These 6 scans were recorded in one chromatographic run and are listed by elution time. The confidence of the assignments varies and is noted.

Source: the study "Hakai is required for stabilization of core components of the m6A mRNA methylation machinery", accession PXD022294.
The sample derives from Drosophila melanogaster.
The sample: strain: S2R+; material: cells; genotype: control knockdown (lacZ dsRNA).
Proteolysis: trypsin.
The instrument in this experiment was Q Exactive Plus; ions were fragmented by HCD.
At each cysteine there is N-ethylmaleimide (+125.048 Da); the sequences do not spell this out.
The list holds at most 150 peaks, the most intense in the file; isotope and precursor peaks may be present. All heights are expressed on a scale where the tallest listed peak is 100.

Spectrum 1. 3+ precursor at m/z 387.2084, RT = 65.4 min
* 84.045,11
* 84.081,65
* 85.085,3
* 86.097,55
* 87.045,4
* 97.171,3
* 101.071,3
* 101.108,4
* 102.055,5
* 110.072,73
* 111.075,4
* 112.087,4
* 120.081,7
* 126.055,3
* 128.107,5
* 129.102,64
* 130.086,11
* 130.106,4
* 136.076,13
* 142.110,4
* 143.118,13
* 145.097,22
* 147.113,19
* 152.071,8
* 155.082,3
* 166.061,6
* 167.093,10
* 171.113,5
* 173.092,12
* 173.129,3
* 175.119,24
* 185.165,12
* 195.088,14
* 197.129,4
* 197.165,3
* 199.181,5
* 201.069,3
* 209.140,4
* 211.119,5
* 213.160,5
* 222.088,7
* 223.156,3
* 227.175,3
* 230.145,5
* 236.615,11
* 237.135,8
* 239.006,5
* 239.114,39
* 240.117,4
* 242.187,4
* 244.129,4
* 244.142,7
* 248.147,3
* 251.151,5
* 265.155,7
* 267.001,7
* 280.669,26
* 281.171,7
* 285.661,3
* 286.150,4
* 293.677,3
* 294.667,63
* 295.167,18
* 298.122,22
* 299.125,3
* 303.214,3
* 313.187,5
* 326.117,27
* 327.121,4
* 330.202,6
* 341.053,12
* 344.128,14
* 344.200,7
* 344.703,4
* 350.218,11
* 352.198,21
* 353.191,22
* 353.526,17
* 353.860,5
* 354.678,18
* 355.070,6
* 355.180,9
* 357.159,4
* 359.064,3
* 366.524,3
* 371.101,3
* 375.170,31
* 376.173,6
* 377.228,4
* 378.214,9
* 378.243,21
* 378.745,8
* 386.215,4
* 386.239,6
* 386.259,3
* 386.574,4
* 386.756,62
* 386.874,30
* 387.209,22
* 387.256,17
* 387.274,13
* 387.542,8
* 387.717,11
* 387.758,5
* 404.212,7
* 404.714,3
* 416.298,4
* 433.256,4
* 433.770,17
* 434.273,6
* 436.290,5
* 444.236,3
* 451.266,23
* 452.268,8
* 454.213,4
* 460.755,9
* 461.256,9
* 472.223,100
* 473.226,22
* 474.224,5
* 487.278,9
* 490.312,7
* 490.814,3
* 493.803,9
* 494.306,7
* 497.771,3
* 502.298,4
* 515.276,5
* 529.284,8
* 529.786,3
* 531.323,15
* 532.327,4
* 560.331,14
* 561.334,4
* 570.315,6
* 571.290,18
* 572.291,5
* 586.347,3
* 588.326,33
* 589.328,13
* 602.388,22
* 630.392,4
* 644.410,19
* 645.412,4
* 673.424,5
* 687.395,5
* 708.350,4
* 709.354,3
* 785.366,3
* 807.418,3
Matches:
#1 THIVHVPCK isolated at M+1 (high, 99%)
Explained peaks: {"84.081": "K-NH3 immonium", "85.085": "K-NH3 immonium isotope", "86.097": "L/I immonium", "101.108": "K immonium", "110.072": "H immonium", "111.075": "H immonium isotope", "129.102": "y(1)-H2O", "130.086": "y(1)-NH3", "130.106": "y(1)-H2O isotope", "147.113": "y(1)", "185.165": "internal IV-CO", "197.129": "internal VP", "209.140": "internal VH-CO", "211.119": "a(2)", "213.160": "internal IV", "223.156": "internal HI-CO", "236.615": "y(3)++", "237.135": "internal VH", "239.114": "b(2)", "240.117": "b(2) isotope", "251.151": "internal HI", "285.661": "b(5)-H2O++", "286.150": "y(4)++", "294.667": "b(5)++", "295.167": "b(5)++ isotope", "298.122": "internal PC-CO", "299.125": "internal PC-CO isotope", "326.117": "internal PC", "327.121": "internal PC isotope", "344.200": "b(6)++", "344.703": "b(6)++ isotope", "350.218": "internal HIV", "352.198": "b(3)", "353.191": "y(8)+++", "353.526": "y(8)+++ isotope", "353.860": "y(8)+++ 2nd isotope", "354.678": "y(5)++", "355.180": "y(5)++ isotope", "357.159": "y(2)-H2O", "375.170": "y(2)", "376.173": "y(2) isotope", "386.874": "p+++", "387.209": "p+++ isotope", "387.542": "p+++ 2nd isotope", "404.212": "y(6)++", "404.714": "y(6)++ isotope", "433.256": "b(4)-H2O", "451.266": "b(4)", "452.268": "b(4) isotope", "454.213": "y(3)-H2O", "460.755": "y(7)++", "461.256": "y(7)++ isotope", "472.223": "y(3)", "473.226": "y(3) isotope", "474.224": "y(3) 2nd isotope", "487.278": "internal HIVH", "529.284": "y(8)++", "529.786": "y(8)++ isotope", "560.331": "a(5)", "561.334": "a(5) isotope", "570.315": "b(5)-H2O", "571.290": "y(4)", "572.291": "y(4) isotope", "588.326": "b(5)", "589.328": "b(5) isotope", "687.395": "b(6)", "708.350": "y(5)", "709.354": "y(5) isotope", "807.418": "y(6)"}

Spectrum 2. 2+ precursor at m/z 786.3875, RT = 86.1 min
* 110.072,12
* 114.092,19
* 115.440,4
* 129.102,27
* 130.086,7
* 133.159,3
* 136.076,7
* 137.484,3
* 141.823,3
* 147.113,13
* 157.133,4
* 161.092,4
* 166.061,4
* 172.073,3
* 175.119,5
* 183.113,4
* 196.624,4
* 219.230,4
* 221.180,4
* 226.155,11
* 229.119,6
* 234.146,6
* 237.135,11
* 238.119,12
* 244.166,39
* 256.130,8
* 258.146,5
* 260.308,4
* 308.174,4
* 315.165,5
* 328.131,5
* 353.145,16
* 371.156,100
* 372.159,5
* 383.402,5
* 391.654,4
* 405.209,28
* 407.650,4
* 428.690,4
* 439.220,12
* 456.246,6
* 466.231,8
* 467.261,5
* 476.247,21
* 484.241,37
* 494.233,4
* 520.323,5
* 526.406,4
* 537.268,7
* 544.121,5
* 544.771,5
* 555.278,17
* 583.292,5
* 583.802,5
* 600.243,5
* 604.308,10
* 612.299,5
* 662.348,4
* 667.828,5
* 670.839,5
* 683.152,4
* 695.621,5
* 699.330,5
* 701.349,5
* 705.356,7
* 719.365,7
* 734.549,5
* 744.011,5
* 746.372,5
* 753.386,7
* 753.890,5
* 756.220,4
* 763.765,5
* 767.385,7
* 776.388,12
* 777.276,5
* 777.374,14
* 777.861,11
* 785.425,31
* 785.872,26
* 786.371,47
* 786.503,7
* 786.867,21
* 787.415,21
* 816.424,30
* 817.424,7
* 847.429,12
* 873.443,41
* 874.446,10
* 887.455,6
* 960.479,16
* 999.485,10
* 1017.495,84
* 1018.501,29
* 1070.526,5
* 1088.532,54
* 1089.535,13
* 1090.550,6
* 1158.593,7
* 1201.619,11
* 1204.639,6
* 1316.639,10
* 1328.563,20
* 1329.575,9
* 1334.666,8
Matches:
#1 [Acetyl]-VNDLAGSGPGSVAGNSK (fairly high, 85%)
Error: +1.1 ppm
Explained peaks: {"114.092": "a(1)", "129.102": "y(1)-H2O", "130.086": "y(1)-NH3", "147.113": "y(1)", "172.073": "internal GN", "229.119": "internal DL", "234.146": "y(2)", "238.119": "b(2)-H2O", "256.130": "b(2)", "258.146": "internal SVA", "315.165": "internal GSVA", "353.145": "b(3)-H2O", "371.156": "b(3)", "372.159": "b(3) isotope", "405.209": "y(4)", "456.246": "a(4)", "466.231": "b(4)-H2O", "476.247": "y(5)", "484.241": "b(4)", "537.268": "b(5)-H2O", "544.771": "y(13)++", "555.278": "b(5)", "612.299": "b(6)", "662.348": "y(7)", "699.330": "b(7)", "719.365": "y(8)", "777.374": "p-H2O++", "816.424": "y(9)", "817.424": "y(9) isotope", "873.443": "y(10)", "874.446": "y(10) isotope", "960.479": "y(11)", "999.485": "y(12)-H2O", "1017.495": "y(12)", "1018.501": "y(12) isotope", "1070.526": "y(13)-H2O", "1088.532": "y(13)", "1089.535": "y(13) isotope", "1201.619": "y(14)", "1316.639": "y(15)"}

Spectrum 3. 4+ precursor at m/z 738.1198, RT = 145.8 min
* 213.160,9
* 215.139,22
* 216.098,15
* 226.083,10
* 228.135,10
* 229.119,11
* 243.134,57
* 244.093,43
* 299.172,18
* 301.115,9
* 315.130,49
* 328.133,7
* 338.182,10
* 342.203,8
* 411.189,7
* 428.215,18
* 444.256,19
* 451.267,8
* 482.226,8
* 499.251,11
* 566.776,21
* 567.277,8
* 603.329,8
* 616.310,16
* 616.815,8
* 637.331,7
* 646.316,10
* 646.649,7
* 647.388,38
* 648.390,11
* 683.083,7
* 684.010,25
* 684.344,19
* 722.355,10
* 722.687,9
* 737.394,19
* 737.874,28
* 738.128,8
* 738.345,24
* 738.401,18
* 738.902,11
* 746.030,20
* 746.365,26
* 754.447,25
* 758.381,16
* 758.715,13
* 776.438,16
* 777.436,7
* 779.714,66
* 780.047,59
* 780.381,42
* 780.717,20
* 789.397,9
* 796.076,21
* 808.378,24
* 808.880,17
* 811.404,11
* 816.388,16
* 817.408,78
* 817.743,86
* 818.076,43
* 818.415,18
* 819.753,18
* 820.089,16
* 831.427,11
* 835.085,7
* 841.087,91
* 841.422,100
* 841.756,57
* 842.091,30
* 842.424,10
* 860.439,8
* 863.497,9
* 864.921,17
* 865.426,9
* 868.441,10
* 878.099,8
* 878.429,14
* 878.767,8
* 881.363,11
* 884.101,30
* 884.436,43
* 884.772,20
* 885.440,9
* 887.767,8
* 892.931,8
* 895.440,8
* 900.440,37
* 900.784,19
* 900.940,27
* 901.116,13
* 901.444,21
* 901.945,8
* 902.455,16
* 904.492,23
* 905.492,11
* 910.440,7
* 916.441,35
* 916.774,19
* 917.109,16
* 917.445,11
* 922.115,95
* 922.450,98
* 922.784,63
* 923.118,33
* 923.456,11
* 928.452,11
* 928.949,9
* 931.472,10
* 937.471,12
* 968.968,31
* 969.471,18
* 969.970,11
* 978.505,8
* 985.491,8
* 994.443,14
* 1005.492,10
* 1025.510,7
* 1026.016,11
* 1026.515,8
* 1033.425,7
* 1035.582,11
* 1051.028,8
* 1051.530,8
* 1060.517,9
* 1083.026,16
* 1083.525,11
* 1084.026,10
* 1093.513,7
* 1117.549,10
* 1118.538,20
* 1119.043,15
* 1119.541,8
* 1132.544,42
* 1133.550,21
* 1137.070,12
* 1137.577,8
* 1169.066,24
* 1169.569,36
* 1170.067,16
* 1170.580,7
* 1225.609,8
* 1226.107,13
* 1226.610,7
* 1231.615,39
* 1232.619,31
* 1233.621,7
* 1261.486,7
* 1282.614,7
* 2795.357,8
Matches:
#1 AINEALTADLHAIGSHEEERM[Oxidation]VELQR isolated at M+1 (fairly high, 95%)
Explained peaks: {"215.139": "internal LT", "216.098": "internal NE-CO", "226.083": "internal NE-H2O", "228.135": "internal IN", "229.119": "internal DL", "243.134": "internal EL", "244.093": "internal NE", "299.172": "b(3)", "315.130": "internal NEA", "342.203": "internal VEL", "411.189": "b(4)-NH3", "428.215": "b(4)", "482.226": "b(5)-NH3", "499.251": "b(5)", "646.316": "y(16)+++", "646.649": "y(16)+++ isotope", "684.010": "y(17)+++", "684.344": "y(17)+++ isotope", "722.355": "y(18)+++", "722.687": "y(18)+++ isotope", "737.874": "p++++", "738.128": "p++++ isotope", "746.030": "y(19)+++", "746.365": "y(19)+++ isotope", "779.714": "y(20)+++", "780.047": "y(20)+++ isotope", "780.381": "y(20)+++ 2nd isotope", "780.717": "y(20)+++ 3rd isotope", "808.378": "y(13)++", "808.880": "y(13)++ isotope", "817.408": "y(21)+++", "817.743": "y(21)+++ isotope", "818.076": "y(21)+++ 2nd isotope", "818.415": "y(21)+++ 3rd isotope", "841.087": "y(22)+++", "841.422": "y(22)+++ isotope", "841.756": "y(22)+++ 2nd isotope", "842.091": "y(22)+++ 3rd isotope", "864.921": "y(14)++", "865.426": "y(14)++ isotope", "868.441": "y(15)-CH4SO++", "884.101": "y(23)+++", "884.436": "y(23)+++ isotope", "884.772": "y(23)+++ 2nd isotope", "900.440": "y(15)++", "900.940": "y(15)++ isotope", "901.444": "y(15)++ 2nd isotope", "901.945": "y(15)++ 3rd isotope", "922.115": "y(24)+++", "922.450": "y(24)+++ isotope", "922.784": "y(24)+++ 2nd isotope", "923.118": "y(24)+++ 3rd isotope", "928.452": "b(18)-NH3++", "928.949": "b(18)-NH3++ isotope", "968.968": "y(16)++", "969.471": "y(16)++ isotope", "969.970": "y(16)++ 2nd isotope", "1025.510": "y(17)++", "1026.016": "y(17)++ isotope", "1026.515": "y(17)++ 2nd isotope", "1051.028": "y(18)-CH4SO++", "1051.530": "y(18)-CH4SO++ isotope", "1083.026": "y(18)++", "1083.525": "y(18)++ isotope", "1084.026": "y(18)++ 2nd isotope", "1118.538": "y(19)++", "1119.043": "y(19)++ isotope", "1119.541": "y(19)++ 2nd isotope", "1137.070": "y(20)-CH4SO++", "1137.577": "y(20)-CH4SO++ isotope", "1169.066": "y(20)++", "1169.569": "y(20)++ isotope", "1170.067": "y(20)++ 2nd isotope", "1225.609": "y(21)++", "1226.107": "y(21)++ isotope", "1226.610": "y(21)++ 2nd isotope"}

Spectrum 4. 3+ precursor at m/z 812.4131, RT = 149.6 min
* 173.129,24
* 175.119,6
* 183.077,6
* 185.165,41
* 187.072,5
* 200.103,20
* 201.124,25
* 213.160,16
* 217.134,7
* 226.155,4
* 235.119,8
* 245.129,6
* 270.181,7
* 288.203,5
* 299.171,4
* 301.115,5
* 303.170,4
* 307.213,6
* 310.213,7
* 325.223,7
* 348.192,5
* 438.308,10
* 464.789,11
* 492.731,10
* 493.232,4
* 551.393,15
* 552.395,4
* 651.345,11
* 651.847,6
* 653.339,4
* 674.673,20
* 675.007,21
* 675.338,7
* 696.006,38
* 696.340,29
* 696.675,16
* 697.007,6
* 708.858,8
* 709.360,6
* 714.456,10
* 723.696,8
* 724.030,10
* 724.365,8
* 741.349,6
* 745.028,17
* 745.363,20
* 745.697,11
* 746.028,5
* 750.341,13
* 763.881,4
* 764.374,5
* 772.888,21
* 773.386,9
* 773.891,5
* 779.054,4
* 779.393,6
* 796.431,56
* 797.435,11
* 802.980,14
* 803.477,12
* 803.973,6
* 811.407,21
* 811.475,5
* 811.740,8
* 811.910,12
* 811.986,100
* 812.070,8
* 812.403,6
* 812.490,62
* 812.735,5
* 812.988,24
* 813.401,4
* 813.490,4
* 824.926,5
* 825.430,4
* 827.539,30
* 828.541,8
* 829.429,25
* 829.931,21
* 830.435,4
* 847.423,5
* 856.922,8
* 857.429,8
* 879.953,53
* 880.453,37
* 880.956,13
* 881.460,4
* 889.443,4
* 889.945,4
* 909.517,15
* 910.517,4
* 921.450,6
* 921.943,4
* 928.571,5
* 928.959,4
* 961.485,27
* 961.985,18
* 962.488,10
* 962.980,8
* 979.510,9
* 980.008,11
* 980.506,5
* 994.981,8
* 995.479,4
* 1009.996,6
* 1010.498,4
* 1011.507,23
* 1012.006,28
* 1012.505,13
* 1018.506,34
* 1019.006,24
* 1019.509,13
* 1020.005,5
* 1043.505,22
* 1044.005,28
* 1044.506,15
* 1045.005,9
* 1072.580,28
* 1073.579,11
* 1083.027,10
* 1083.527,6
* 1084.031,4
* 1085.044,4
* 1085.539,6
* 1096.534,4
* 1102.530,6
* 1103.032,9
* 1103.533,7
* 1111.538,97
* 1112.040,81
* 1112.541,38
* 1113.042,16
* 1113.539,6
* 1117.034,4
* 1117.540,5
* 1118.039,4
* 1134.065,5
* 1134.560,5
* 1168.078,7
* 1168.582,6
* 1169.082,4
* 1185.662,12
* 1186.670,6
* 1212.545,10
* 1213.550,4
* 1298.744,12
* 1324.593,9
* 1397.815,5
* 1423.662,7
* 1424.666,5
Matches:
#1 VLGENYTLQDEEDSRILQVGR isolated at M+1 (high, 99%)
Explained peaks: {"175.119": "y(1)", "185.165": "a(2)", "187.072": "internal GE", "213.160": "b(2)", "270.181": "b(3)", "301.115": "internal GEN", "464.789": "y(8)++", "651.345": "y(11)++", "651.847": "y(11)++ isotope", "708.858": "y(12)++", "709.360": "y(12)++ isotope", "763.881": "y(13)-H2O++", "764.374": "y(13)-NH3++", "772.888": "y(13)++", "773.386": "y(13)++ isotope", "773.891": "y(13)++ 2nd isotope", "779.054": "y(20)+++", "779.393": "y(20)+++ isotope", "829.429": "y(14)++", "829.931": "y(14)++ isotope", "830.435": "y(14)++ 2nd isotope", "879.953": "y(15)++", "880.453": "y(15)++ isotope", "880.956": "y(15)++ 2nd isotope", "881.460": "y(15)++ 3rd isotope", "928.571": "y(8)", "961.485": "y(16)++", "961.985": "y(16)++ isotope", "962.488": "y(16)++ 2nd isotope", "1009.996": "y(17)-NH3++", "1010.498": "y(17)-NH3++ isotope", "1043.505": "b(18)-H2O++", "1044.005": "b(18)-H2O++ isotope", "1044.506": "b(18)-H2O++ 2nd isotope", "1045.005": "b(18)-H2O++ 3rd isotope", "1083.027": "y(18)++", "1083.527": "y(18)++ isotope", "1084.031": "y(18)++ 2nd isotope", "1102.530": "y(19)-H2O++", "1103.032": "y(19)-NH3++", "1103.533": "y(19)-NH3++ isotope", "1111.538": "y(19)++", "1112.040": "y(19)++ isotope", "1112.541": "y(19)++ 2nd isotope", "1113.042": "y(19)++ 3rd isotope", "1168.078": "y(20)++", "1168.582": "y(20)++ isotope", "1169.082": "y(20)++ 2nd isotope"}

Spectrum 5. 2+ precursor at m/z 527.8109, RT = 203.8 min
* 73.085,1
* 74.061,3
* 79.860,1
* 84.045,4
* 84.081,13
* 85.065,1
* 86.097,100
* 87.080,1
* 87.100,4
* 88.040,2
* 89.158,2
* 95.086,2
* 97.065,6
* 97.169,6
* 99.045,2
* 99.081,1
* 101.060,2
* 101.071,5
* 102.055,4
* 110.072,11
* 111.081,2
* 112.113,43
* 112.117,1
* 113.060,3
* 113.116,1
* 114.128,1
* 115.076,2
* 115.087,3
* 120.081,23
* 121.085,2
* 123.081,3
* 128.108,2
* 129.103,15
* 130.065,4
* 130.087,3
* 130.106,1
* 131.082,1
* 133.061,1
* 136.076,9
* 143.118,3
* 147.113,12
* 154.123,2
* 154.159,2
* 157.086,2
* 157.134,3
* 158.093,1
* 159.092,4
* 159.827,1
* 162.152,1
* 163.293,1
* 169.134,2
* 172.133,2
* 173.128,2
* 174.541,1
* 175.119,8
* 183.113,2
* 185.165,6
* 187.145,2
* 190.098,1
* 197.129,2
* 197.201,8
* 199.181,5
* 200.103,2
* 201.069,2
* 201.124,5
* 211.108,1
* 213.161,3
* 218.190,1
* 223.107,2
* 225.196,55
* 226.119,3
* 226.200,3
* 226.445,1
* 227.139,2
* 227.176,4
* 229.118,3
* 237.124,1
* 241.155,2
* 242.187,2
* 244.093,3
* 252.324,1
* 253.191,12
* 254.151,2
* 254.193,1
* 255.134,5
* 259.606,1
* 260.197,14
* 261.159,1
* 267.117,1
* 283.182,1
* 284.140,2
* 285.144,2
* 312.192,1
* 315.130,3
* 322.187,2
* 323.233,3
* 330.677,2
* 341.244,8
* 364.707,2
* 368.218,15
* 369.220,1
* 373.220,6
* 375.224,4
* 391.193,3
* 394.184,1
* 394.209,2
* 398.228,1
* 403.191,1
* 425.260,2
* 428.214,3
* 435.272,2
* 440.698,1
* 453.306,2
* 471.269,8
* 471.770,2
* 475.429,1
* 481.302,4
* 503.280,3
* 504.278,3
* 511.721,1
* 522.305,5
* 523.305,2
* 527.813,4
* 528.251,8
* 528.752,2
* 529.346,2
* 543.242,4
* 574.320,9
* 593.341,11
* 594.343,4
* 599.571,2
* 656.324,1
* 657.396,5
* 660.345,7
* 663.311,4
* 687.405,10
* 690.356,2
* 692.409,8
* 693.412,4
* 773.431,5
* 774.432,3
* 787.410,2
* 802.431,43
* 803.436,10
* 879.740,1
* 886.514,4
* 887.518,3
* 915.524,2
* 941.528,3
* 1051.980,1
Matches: unassigned

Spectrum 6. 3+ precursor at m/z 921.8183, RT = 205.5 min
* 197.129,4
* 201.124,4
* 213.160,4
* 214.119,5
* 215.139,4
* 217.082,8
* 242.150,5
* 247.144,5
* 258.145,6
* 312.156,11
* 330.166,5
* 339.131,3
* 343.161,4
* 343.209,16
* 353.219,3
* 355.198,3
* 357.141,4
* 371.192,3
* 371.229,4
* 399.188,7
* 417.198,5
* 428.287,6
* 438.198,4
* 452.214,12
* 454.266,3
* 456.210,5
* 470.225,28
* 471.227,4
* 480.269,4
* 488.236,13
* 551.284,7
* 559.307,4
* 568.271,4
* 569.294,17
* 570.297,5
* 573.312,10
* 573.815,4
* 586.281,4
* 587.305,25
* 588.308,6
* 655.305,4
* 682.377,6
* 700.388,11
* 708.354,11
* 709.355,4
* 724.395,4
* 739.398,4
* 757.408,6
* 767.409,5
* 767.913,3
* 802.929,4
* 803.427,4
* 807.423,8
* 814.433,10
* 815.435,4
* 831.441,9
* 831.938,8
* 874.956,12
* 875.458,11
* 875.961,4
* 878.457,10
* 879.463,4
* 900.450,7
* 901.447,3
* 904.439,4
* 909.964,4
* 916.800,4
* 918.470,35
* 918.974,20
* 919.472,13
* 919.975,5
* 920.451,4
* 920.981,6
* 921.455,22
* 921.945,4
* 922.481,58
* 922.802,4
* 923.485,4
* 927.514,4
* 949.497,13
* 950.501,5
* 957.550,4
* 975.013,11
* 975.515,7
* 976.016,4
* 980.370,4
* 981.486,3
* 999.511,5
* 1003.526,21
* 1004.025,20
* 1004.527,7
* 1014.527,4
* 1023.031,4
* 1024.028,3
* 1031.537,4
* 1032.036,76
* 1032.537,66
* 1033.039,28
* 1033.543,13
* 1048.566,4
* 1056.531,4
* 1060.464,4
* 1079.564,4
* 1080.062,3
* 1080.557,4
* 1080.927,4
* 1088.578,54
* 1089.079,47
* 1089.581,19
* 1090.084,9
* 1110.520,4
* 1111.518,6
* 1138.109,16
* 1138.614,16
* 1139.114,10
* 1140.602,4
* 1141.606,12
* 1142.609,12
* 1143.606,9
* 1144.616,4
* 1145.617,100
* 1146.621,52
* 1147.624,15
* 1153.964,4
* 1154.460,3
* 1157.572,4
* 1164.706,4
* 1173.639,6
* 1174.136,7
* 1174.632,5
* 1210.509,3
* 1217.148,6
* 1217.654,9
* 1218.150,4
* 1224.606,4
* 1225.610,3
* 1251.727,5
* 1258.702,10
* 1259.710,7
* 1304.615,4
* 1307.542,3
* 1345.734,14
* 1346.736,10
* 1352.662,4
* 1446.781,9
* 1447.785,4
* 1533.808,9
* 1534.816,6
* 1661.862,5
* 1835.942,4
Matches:
#1 DTLSAVLGGISSGASTSLPVAAVNNHPAR isolated at M+1 (high, 99%)
Explained peaks: {"197.129": "internal PV", "201.124": "internal LS", "213.160": "internal VL", "214.119": "internal VN", "215.139": "internal TL", "217.082": "b(2)", "242.150": "internal VAA", "258.145": "internal SAV", "312.156": "b(3)-H2O", "330.166": "b(3)", "343.209": "y(3)", "371.229": "internal LSAV", "399.188": "b(4)-H2O", "417.198": "b(4)", "470.225": "b(5)-H2O", "471.227": "b(5)-H2O isotope", "480.269": "y(4)", "488.236": "b(5)", "559.307": "a(6)", "569.294": "b(6)-H2O", "570.297": "b(6)-H2O isotope", "573.312": "y(11)++", "573.815": "y(11)++ isotope", "587.305": "b(6)", "588.308": "b(6) isotope", "682.377": "b(7)-H2O", "700.388": "b(7)", "708.354": "y(6)", "709.355": "y(6) isotope", "739.398": "b(8)-H2O", "757.408": "b(8)", "767.409": "y(15)++", "767.913": "y(15)++ isotope", "802.929": "y(16)++", "803.427": "y(16)++ isotope", "807.423": "y(7)", "814.433": "b(9)", "815.435": "b(9) isotope", "831.441": "y(17)++", "831.938": "y(17)++ isotope", "874.956": "y(18)++", "875.458": "y(18)++ isotope", "875.961": "y(18)++ 2nd isotope", "878.457": "y(8)", "879.463": "y(8) isotope", "909.964": "y(19)-NH3++", "918.470": "y(19)++", "918.974": "y(19)++ isotope", "919.472": "y(19)++ 2nd isotope", "919.975": "y(19)++ 3rd isotope", "927.514": "b(10)", "949.497": "y(9)", "950.501": "y(9) isotope", "975.013": "y(20)++", "975.515": "y(20)++ isotope", "976.016": "y(20)++ 2nd isotope", "1003.526": "y(21)++", "1004.025": "y(21)++ isotope", "1004.527": "y(21)++ 2nd isotope", "1023.031": "y(22)-H2O++", "1031.537": "y(10)-NH3", "1032.036": "y(22)++", "1032.537": "y(22)++ isotope", "1033.039": "y(22)++ 2nd isotope", "1033.543": "y(22)++ 3rd isotope", "1048.566": "y(10)", "1079.564": "y(23)-H2O++", "1080.062": "y(23)-H2O++ isotope", "1080.557": "y(23)-H2O++ 2nd isotope", "1088.578": "y(23)++", "1089.079": "y(23)++ isotope", "1089.581": "y(23)++ 2nd isotope", "1090.084": "y(23)++ 3rd isotope", "1138.109": "y(24)++", "1138.614": "y(24)++ isotope", "1139.114": "y(24)++ 2nd isotope", "1145.617": "y(11)", "1146.621": "y(11) isotope", "1147.624": "y(11) 2nd isotope", "1173.639": "y(25)++", "1174.136": "y(25)++ isotope", "1174.632": "y(25)++ 2nd isotope", "1217.148": "y(26)++", "1217.654": "y(26)++ isotope", "1218.150": "y(26)++ 2nd isotope", "1258.702": "y(12)", "1259.710": "y(12) isotope", "1345.734": "y(13)", "1346.736": "y(13) isotope", "1446.781": "y(14)", "1447.785": "y(14) isotope", "1533.808": "y(15)", "1534.816": "y(15) isotope", "1661.862": "y(17)", "1835.942": "y(19)"}